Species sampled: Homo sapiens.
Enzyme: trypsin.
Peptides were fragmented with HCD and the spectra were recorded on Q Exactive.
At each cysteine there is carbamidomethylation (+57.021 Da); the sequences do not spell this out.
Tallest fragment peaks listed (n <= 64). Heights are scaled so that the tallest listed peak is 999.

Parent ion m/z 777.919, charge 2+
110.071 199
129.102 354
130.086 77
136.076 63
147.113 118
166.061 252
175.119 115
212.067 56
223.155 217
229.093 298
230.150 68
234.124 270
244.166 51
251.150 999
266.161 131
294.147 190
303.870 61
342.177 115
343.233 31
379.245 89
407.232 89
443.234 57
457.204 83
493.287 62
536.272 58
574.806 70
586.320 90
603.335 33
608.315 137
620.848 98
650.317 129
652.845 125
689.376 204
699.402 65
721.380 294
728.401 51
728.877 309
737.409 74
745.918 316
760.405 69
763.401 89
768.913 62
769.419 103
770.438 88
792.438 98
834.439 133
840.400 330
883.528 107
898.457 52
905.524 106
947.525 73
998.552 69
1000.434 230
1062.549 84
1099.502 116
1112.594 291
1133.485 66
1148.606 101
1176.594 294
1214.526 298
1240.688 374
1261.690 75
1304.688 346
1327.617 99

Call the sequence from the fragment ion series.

With m/z 777.919 and charge 2+, the precursor has a neutral mass of 1553.823 Da.

y series read C-terminus first; origin at water plus a proton (19.018):
y1 147.113: +128.095 = K
y2 294.147: +147.034 = M(+15.99)
y3 407.232: +113.085 = L/I
y4 536.272: +129.040 = E
y5 650.317: +114.045 = N
y6 763.401: +113.084 = L/I
y7 834.439: +71.038 = A
y8 947.525: +113.086 = L/I
y9 1062.549: +115.024 = D
y10 1176.594: +114.045 = N
y11 1304.688: +128.094 = K
Subtract the last y ion from the whole peptide (MH+): 250.14 = a gap that could be H + L/I

b-ion ladder, read starting at the N-terminus, from a single proton (1.007):
b2 251.150: +250.143 = a gap that could be H + L/I
b3 379.245: +128.095 = K
b4 493.287: +114.042 = N
b5 608.315: +115.028 = D
b7 792.438: +184.123 = a gap that could be A + L/I
b8 905.524: +113.086 = L/I
b10 1148.606: +243.082 = a gap that could be D + Q, or E + N, or G + W
b11 1261.690: +113.084 = L/I
End of the b ladder to MH+ - H2O: 275.13 = a gap that could be F + Q, or K + M(+15.99)

Putting the steps together: [250.143 Da]KNDLALNELM(ox)K. This is not a full sequence. Each L may be isoleucine.

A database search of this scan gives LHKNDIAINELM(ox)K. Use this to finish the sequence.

LH weighs 250.143, for the gap of 250.143.
Its calculated mass is 1553.824 Da, and the precursor gives 1553.823.

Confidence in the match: high, 99%
Peak identities: 110.07 imm. H, 129.10 y1-H2O, 130.09 y1-NH3, 147.11 y1, 223.16 a2, 230.15 y2-CH4SO, 251.15 b2, 266.16 int. HK, 294.15 y2, 343.23 y3-CH4SO, 379.25 b3, 407.23 y3, 493.29 b4, 536.27 y4, 574.81 b10^2, 586.32 y5-CH4SO, 608.32 b5, 620.85 y11-CH4SO^2, 650.32 y5, 652.85 y11^2, 689.38 y12-CH4SO^2, 699.40 y6-CH4SO, 721.38 y12^2, 745.92 parent-CH4SO^2, 763.40 y6, 768.91 parent-H2O^2, 769.42 parent-H2O^2 isotope, 770.44 y7-CH4SO, 792.44 b7, 834.44 y7, 883.53 y8-CH4SO, 905.52 b8, 947.53 y8, 998.55 y9-CH4SO, 1062.55 y9, 1112.59 y10-CH4SO, 1148.61 b10, 1176.59 y10, 1240.69 y11-CH4SO, 1261.69 b11, 1304.69 y11